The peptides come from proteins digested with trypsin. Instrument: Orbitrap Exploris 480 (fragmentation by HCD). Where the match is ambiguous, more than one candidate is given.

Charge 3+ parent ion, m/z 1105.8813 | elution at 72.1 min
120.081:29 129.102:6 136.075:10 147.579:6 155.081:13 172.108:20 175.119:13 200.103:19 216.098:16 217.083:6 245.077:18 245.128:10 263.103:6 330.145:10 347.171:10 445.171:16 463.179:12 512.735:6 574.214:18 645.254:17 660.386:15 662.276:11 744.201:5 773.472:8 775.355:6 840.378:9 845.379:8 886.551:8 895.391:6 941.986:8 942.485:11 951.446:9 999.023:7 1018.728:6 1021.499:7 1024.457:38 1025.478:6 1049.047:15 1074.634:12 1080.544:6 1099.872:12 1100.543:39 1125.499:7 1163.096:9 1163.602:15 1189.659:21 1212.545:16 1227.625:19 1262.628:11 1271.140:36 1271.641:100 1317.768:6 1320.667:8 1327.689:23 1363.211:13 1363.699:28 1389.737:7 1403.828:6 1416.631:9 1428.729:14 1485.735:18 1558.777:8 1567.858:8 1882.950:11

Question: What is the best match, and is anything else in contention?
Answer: QAFDEAISELDTLGEESYKDSTLIMQLLR
Estimated confidence: almost certain, 99%

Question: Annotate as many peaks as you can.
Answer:
ion	m/z
y(22)++ iso1	1271.641
y(22)++	1271.140
immonium F	120.081
y(23)++	1327.689
y(10)	1189.659
a(2)	172.108
b(2)	200.103
y(21)++	1227.625
int. DE	245.077
b(5)-NH3	574.214
b(6)-NH3	645.254
b(4)-NH3	445.171
y(20)++ iso1	1163.602
y(18)++	1049.047
y(5)	660.386
y(24)++	1363.211
y(1)	175.119
int. AFDE	463.179
y(9)	1074.634
precursor-H2O+++	1099.872
b(6)	662.276
y(16)	1882.950
y(16)++ iso1	942.485
y(22)-NH3++	1262.628
b(3)-NH3	330.145
b(3)	347.171
immonium Y	136.075
y(20)++	1163.096
y(6)	773.472
b(8)-NH3	845.379
y(27)++	1558.777
y(7)	886.551
y(16)++	941.986
y(13)	1567.858
b(7)	775.355
int. FD	263.103
y(11)	1317.768
int. SE	217.083

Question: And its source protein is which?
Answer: 14-3-3-like protein A (GF14A, Q96450, Glycine max), residues 201 to 229 (shared; other genes: 12).

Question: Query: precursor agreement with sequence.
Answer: The calculated value is m/z 1105.8815, and the resulting error is -0.2 ppm.

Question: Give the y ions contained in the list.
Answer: y1, y5, y6, y7, y9, y10, y11, y13, y16, y18, y20, y21, y22, y23, y24 and y27.

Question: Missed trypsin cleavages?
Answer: Total missed: 1 (after K19).